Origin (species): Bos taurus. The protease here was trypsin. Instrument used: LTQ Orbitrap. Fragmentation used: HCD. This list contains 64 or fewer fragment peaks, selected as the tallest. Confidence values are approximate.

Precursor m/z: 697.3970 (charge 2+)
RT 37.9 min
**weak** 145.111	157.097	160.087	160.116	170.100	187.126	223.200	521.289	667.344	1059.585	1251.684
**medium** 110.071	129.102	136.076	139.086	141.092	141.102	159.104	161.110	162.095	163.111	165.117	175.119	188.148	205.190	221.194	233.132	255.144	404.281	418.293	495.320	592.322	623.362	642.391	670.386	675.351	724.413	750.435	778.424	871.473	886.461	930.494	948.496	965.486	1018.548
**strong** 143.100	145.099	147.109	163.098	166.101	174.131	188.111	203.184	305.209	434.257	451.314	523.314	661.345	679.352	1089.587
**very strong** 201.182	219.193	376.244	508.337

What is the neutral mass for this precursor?
1392.779 Da, calculated as (m/z − 1.00728) × 2.

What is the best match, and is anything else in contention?
#1 [iTRAQ8plex]-AFFTN[Deamidated]GK[iTRAQ8plex] - 0.99

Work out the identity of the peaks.
305.209 tag ion, 376.244 b1, 451.314 y1, 495.320 a2, 508.337 y2, 523.314 b2, 623.362 y3, 642.391 a3, 670.386 b3, 724.413 y4, 871.473 y5, 886.461 b5, 1018.548 y6

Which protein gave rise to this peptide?
Mannose-binding protein C (MBL, O02659), residues 139 to 145.